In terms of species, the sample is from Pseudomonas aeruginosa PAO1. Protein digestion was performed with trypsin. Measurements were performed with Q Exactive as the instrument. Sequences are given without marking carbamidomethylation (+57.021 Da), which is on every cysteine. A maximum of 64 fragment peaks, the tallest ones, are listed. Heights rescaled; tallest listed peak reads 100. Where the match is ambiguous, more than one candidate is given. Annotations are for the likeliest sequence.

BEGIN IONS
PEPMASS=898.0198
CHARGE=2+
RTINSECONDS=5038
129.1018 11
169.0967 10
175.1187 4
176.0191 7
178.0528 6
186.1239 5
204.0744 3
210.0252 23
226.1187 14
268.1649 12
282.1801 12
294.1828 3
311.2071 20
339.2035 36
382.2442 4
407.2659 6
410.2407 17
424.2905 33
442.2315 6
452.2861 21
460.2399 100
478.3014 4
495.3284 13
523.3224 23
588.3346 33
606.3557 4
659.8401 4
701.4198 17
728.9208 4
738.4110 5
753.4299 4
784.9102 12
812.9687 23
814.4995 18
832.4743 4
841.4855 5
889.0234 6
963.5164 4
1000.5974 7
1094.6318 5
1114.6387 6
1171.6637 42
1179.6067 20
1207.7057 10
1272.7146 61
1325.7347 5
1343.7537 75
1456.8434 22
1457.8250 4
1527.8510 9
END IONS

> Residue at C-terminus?
K, that is, lysine.

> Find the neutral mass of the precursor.
Taking the proton mass 1.00728 off the m/z and then multiplying by 2 gives 1794.025 Da.

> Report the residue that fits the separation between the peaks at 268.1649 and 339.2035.
The gap comes to 71.0386. The residue that fits is alanine (A), residue mass 71.0371.

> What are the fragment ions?
460.2399 y4 | 588.3346 y5 | 701.4198 y6 | 814.4995 y7 | 1000.5974 y9 | 1114.6387 y10 | 1171.6637 y11 | 1272.7146 y12 | 1343.7537 y13 | 1456.8434 y14 | 728.9208 y14 2+ | 1527.8510 y15 | 812.9687 y16 2+ | 841.4855 y17 2+ | 268.1649 b3 | 339.2035 b4 | 452.2861 b5 | 523.3224 b6 | 1094.6318 b12 | 1207.7057 b13 | 129.1018 y1-H2O | 442.2315 y4-H2O | 1325.7347 y13-H2O | 832.4743 y17-H2O 2+ | 606.3557 b7-H2O | 963.5164 b11-H2O | 311.2071 a4 | 424.2905 a5 | 495.3284 a6 | 889.0234 precursor-H2O 2+ | 169.0967 int PA | 226.1187 int GPA | 282.1801 int PAL

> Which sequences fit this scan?
LGPALATGNSVILKPSEK
Certainty: confident

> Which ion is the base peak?
At m/z 460.2399 the ion is y4, which denotes the last 4 residues (PSEK), charge 1+.